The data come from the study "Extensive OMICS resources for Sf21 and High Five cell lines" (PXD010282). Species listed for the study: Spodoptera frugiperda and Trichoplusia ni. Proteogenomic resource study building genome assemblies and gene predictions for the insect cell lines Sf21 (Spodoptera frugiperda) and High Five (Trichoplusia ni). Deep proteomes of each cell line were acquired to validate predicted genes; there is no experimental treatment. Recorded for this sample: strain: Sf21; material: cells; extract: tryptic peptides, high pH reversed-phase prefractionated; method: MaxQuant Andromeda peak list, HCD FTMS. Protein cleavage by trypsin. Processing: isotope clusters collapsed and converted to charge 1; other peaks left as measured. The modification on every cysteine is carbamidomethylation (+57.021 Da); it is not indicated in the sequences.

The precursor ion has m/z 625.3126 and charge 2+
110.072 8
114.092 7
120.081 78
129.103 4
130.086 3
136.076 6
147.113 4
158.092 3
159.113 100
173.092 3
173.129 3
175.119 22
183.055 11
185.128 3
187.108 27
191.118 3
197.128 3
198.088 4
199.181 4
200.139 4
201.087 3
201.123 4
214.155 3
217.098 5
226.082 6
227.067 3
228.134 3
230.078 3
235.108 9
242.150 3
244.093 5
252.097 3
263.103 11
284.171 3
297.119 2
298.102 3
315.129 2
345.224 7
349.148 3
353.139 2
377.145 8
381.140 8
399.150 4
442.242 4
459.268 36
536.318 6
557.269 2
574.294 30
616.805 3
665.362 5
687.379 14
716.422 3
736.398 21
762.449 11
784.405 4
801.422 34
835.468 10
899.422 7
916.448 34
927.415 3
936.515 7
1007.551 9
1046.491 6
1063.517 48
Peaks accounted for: y1 at 175.119 | y3 at 345.224 | y4 at 459.268 | y5 at 574.294 | y6 at 687.379 | y7 at 801.422 | y8 at 916.448 | y9 at 1063.517 | b2 at 187.108 | y1-NH3 at 158.092 | y4-NH3 at 442.242 | y5-NH3 at 557.269 | y8-NH3 at 899.422 | y9-NH3 at 1046.491 | a2 at 159.113 | prec-NH3²⁺ at 616.805 | internal-NL-CO at 200.139 | internal-NL at 228.134 | internal-DN at 230.078 | internal-FD-CO at 235.108 | internal-FD at 263.103 | internal-FDN at 377.145 | immonium F at 120.081
Top hit: SVFDNLDNGLR (confidence 0.99)
Mods: none | Molecular formula: C53H84N16O19 | Precursor mass error: +0.6 ppm | Share of listed intensity explained: 71% | Backbone bonds with an ion: 8 of 10 | Measured neutral mass: 1248.611 Da